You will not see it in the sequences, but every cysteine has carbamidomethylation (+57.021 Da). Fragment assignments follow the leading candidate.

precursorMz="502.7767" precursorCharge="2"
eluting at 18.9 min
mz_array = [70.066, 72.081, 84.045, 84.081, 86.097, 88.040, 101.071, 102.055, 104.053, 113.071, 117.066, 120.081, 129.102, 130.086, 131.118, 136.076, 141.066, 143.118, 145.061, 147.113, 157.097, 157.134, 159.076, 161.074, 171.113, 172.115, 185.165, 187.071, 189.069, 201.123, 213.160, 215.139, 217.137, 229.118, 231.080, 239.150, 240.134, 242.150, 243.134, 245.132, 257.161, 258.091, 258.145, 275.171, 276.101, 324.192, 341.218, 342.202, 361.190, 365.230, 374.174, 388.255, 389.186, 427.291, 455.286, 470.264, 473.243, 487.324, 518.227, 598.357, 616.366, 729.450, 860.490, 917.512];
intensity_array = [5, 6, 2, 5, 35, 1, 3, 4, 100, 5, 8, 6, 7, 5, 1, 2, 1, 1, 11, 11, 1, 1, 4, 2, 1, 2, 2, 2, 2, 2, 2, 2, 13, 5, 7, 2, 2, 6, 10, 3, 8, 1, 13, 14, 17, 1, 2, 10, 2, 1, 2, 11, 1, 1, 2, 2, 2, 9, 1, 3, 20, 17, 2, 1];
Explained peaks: 72.081 V immonium; 84.045 E-H2O immonium; 84.081 K-NH3 immonium; 86.097 L/I immonium; 101.071 Q immonium; 102.055 E immonium; 104.053 M immonium; 117.066 a2+; 129.102 y1-H2O+; 130.086 y1-NH3+; 145.061 b2+; 147.113 y1+; 161.074 internal GM-CO; 185.165 internal VI-CO; 189.069 internal GM; 201.123 internal EV-CO; 213.160 internal VI; 215.139 internal IE-CO; 217.137 internal MI-CO; 229.118 internal EV; 242.150 internal IQ; 243.134 internal IE; 245.132 internal MI; 257.161 y2-H2O+; 258.091 b3-H2O+; 258.145 y2-NH3+; 275.171 y2+; 276.101 b3+; 324.192 internal IEV-H2O; 341.218 internal VIQ; 342.202 internal IEV; 361.190 a4+; 365.230 y6++; 374.174 internal MIE; 388.255 y3+; 389.186 b4+; 455.286 internal IEVI; 470.264 internal EVIQ; 473.243 internal MIEV; 487.324 y4+; 518.227 b5+; 598.357 y5-H2O+; 616.366 y5+; 729.450 y6+; 860.490 y7+; 917.512 y8+
Possible identities:
1) SGMIEVIQK - near certain, 99%
Mods: none
Calculated monoisotopic mass: 1003.5372 Da
Matched intensity: 90%
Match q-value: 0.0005
Protein match: Imidazole glycerol phosphate synthase subunit HisH (hisH, A3DJF5)
Protein positions: 59-67
Order not fixed by the main ion series: none

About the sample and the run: The proteins underwent trypsin digestion. The spectra come from Q Exactive, and fragmentation was by HCD.